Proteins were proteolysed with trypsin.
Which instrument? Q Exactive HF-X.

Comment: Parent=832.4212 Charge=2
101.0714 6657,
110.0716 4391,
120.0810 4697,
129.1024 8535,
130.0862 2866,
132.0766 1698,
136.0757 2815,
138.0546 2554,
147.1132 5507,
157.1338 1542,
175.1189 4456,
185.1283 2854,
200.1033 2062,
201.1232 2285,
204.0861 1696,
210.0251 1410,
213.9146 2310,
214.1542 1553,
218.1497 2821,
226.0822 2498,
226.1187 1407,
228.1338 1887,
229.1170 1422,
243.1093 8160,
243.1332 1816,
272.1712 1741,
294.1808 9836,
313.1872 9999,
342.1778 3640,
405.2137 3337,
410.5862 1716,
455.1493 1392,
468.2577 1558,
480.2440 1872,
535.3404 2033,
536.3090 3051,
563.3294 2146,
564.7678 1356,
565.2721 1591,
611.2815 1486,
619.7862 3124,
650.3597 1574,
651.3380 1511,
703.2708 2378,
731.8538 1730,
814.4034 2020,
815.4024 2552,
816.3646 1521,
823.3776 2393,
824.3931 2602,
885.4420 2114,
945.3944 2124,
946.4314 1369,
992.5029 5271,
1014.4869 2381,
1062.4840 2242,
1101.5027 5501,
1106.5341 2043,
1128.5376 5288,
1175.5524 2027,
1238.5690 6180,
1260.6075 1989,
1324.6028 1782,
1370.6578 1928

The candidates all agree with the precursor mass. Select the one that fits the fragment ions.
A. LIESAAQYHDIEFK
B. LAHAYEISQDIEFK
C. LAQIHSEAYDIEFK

C, LAQIHSEAYDIEFK.

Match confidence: near certain
Peaks accounted for:
imm(Q): 101.0714
imm(H): 110.0716
imm(F): 120.0810
y1-18: 129.1024
y1-17: 130.0862
imm(Y): 136.0757
y1: 147.1132
a2: 157.1338
b2: 185.1283
int AQ: 200.1033
int DI-28: 201.1232
int DI: 229.1170
int IE: 243.1332
y2: 294.1808
b3: 313.1872
y3-18: 405.2137
y4: 536.3090
b5: 563.3294
b10(2+): 564.7678
b10(2+) 13C: 565.2721
y10-17(2+): 611.2815
y10(2+): 619.7862
b6: 650.3597
y5: 651.3380
y12-17(2+): 731.8538
y6: 814.4034
y7: 885.4420
y8: 1014.4869
y9: 1101.5027
b10: 1128.5376
y10: 1238.5690
b12: 1370.6578